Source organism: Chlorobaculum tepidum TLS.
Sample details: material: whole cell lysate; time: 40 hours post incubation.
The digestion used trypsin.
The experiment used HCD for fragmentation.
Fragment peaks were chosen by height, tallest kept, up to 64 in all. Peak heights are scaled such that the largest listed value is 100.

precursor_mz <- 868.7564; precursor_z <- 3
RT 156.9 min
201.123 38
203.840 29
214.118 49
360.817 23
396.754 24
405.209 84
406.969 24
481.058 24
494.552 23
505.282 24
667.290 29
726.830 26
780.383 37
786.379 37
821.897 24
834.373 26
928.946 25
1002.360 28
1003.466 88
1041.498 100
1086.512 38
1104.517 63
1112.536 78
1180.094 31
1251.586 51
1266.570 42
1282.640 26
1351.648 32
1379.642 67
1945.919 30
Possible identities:
1. LSLSDRSEDTFQIAGGFFEVSGNK, 0.90
PTMs: none
Molecular formula: C114H174N30O40
Calculated mass: 2603.2504 Da
Bonds covered: 9 of 23
Residues whose order the peaks leave open: L1-S2, L3-D9, G15-F17, F18-V20, S21-K24
Matched peaks: 405.209 is y_4, 780.383 is y_7, 1041.498 is y_10, 1112.536 is y_11, 201.123 is b_2, 1003.466 is b_9, 1104.517 is b_10, 1251.586 is b_11, 1379.642 is b_12, 1086.512 is b_10-H2O, 1351.648 is a_12